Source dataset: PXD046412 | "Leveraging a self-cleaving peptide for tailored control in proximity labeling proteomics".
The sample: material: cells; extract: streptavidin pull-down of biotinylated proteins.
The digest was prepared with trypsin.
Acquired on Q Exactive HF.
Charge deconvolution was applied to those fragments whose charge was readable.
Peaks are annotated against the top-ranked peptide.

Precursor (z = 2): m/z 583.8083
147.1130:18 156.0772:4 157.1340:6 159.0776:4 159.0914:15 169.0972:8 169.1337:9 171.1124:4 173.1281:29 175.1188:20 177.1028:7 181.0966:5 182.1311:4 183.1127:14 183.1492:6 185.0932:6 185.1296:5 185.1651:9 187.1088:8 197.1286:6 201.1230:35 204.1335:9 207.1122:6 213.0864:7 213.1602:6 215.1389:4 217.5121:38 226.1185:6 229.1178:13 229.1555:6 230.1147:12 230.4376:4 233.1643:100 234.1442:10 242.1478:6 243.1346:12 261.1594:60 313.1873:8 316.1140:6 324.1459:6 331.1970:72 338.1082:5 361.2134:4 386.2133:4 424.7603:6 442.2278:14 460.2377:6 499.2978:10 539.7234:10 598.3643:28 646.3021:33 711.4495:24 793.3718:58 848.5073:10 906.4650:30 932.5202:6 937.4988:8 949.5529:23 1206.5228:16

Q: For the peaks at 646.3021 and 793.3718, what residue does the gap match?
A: Gap: 147.0697 | Match: phenylalanine (F) | Residue mass: 147.0684

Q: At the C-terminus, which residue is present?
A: Lysine (K).

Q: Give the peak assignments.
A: 147.1130 y_1 +K, 234.1442 y_2 +S, 331.1970 y_3 +P, 460.2377 y_4 +E, 646.3021 y_6 +GE, 793.3718 y_7 +F, 261.1594 b_2 +LF, 313.1873 y_3-H2O, 442.2278 y_4-H2O, 233.1643 a_2, 185.0932 int PS, 316.1140 int GEE

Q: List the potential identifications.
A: LFLFGEEPSK (almost certain)

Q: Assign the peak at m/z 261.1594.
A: The identity of the m/z 261.1594 peak is b_2: the first 2 residues (LF), charge 1+.

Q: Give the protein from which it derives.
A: Ankyrin repeat and LEM domain-containing protein 2 (ANKLE2, Q86XL3), residues 824 to 833.

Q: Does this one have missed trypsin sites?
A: No.

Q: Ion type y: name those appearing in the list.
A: y1, y2, y3, y4, y6 and y7.